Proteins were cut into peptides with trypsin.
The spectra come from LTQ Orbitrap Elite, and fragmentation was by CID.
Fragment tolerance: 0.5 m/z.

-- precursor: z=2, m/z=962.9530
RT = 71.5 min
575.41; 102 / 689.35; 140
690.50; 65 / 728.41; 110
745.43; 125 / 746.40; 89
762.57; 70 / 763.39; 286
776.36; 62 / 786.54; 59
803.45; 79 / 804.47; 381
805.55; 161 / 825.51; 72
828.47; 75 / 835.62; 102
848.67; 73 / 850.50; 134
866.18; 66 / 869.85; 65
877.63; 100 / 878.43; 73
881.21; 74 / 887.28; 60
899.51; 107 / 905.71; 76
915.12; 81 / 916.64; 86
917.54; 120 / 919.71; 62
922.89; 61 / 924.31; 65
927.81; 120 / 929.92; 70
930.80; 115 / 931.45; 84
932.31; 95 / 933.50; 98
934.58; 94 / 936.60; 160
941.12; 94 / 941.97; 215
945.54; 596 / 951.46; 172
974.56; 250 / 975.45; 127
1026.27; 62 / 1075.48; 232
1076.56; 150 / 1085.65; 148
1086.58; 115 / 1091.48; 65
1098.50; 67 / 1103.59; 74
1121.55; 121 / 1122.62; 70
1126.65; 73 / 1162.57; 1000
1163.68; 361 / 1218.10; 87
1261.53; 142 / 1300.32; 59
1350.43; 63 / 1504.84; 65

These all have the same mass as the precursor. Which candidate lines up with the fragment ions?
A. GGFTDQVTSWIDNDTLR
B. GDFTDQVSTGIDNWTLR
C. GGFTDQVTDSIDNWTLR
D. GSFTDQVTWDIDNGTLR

Select B (GDFTDQVSTGIDNWTLR).

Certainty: 0.99
Identified fragments:
y4	575.41
y5	689.35
y5 isotope	690.50
b7-18	745.43
b7	763.39
y6-18	786.54
y14^2+	803.45
y6	804.47
y6 isotope	805.55
b8	850.50
y7-18	899.51
y7	917.54
b9-18	933.50
b9	951.46
y8	974.56
y8 isotope	975.45
y9	1075.48
y9 isotope	1076.56
b11-18	1103.59
b11	1121.55
b11 isotope	1122.62
y10	1162.57
y10 isotope	1163.68
y13	1504.84